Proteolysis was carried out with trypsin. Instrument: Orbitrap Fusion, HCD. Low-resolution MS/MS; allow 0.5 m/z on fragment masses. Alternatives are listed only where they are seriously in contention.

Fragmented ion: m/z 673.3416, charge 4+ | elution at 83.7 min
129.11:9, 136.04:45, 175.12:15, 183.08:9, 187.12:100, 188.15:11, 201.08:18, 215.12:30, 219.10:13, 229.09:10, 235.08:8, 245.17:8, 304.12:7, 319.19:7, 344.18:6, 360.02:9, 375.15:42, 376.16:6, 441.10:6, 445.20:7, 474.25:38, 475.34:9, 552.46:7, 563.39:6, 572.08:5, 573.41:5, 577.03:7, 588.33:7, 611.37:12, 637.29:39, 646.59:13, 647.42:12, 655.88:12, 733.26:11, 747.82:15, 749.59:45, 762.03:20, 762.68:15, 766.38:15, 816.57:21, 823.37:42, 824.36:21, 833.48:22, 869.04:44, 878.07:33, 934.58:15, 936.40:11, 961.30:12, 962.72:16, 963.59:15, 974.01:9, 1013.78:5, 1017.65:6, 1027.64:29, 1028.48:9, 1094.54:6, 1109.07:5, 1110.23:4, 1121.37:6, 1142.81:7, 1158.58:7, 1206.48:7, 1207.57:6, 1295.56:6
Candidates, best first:
1. TIDDPRFSIIHGPFSALGEYVAER | very high, 99%
Calculated mass: 2689.3500 Da
Intensity explained: 62%
Cleavages seen: 12 of 23
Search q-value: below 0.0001
Precursor neutral mass: 2689.337 Da
Labelled peaks:
129.11:9 [none], 136.04:45 [Y immonium], 175.12:15 [y_1], 183.08:9 [none], 187.12:100 [a_2], 188.15:11 [none], 201.08:18 [none], 215.12:30 [b_2], 219.10:13 [none], 229.09:10 [none], 235.08:8 [none], 245.17:8 [none], 304.12:7 [y_2], 319.19:7 [y_5^2+], 344.18:6 [none], 360.02:9 [none], 375.15:42 [y_3], 376.16:6 [y_3 M+1], 441.10:6 [none], 445.20:7 [b_4], 474.25:38 [y_4], 475.34:9 [y_4 M+1], 552.46:7 [none], 563.39:6 [none], 572.08:5 [none], 573.41:5 [none], 577.03:7 [none], 588.33:7 [none], 611.37:12 [none], 637.29:39 [y_5], 646.59:13 [none], 647.42:12 [none], 655.88:12 [none], 733.26:11 [none], 747.82:15 [none], 749.59:45 [y_20^3+], 762.03:20 [none], 762.68:15 [none], 766.38:15 [y_6], 816.57:21 [none], 823.37:42 [y_7], 824.36:21 [y_7 M+1], 833.48:22 [b_15-H2O^2+ or b_23-H2O^3+], 869.04:44 [b_16-H2O^2+], 878.07:33 [b_16^2+], 934.58:15 [b_17^2+], 936.40:11 [y_8], 961.30:12 [none], 962.72:16 [none], 963.59:15 [none], 974.01:9 [none], 1013.78:5 [none], 1017.65:6 [none], 1027.64:29 [b_19^2+], 1028.48:9 [none], 1094.54:6 [y_10], 1109.07:5 [b_20^2+], 1110.23:4 [none], 1121.37:6 [none], 1142.81:7 [none], 1158.58:7 [none], 1206.48:7 [none], 1207.57:6 [none], 1295.56:6 [b_11]